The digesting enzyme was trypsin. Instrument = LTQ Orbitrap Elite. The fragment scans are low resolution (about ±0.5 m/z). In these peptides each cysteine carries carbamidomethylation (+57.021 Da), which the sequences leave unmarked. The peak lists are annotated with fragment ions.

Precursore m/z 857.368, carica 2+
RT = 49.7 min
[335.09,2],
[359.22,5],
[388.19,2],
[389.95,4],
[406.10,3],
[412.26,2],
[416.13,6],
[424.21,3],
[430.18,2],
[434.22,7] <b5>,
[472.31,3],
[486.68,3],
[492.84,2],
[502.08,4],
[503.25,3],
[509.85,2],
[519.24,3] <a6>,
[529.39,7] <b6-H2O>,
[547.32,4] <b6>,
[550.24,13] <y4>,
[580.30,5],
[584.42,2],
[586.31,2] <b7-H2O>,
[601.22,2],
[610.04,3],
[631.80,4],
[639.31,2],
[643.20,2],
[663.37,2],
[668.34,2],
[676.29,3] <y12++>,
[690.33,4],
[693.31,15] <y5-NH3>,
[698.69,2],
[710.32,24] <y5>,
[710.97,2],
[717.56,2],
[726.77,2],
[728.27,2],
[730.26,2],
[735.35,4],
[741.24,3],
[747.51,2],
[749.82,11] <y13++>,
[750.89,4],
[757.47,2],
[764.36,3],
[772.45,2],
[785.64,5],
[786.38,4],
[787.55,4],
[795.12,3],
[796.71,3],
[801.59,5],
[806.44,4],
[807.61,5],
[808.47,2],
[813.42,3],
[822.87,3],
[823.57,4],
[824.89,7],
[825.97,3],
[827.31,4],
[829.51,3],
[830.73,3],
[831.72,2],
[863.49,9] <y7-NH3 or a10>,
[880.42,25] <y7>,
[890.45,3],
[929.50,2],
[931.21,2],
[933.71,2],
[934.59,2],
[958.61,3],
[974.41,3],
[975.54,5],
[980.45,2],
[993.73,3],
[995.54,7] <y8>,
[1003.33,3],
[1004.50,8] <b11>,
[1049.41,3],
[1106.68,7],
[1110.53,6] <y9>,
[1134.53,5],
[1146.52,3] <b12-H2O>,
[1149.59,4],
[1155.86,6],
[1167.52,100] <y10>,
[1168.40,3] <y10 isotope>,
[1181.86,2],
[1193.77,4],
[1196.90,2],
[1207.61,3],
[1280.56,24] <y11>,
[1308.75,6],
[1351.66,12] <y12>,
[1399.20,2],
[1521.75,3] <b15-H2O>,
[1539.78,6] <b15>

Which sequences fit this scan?
GSAFAIGS[Formyl]DGLCCQSR (90%)

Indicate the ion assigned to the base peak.
What appears at m/z 1167.52 is y10, namely the last 10 residues (GSDGLCCQSR), charge 1+.

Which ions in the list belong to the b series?
b5, b6, b11 and b15.

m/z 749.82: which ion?
The m/z 749.82 peak is y13++, meaning the last 13 residues (FAIGSDGLCCQSR), charge 2+.

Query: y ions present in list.
y4, y5, y7, y8, y9, y10, y11, y12 and y13.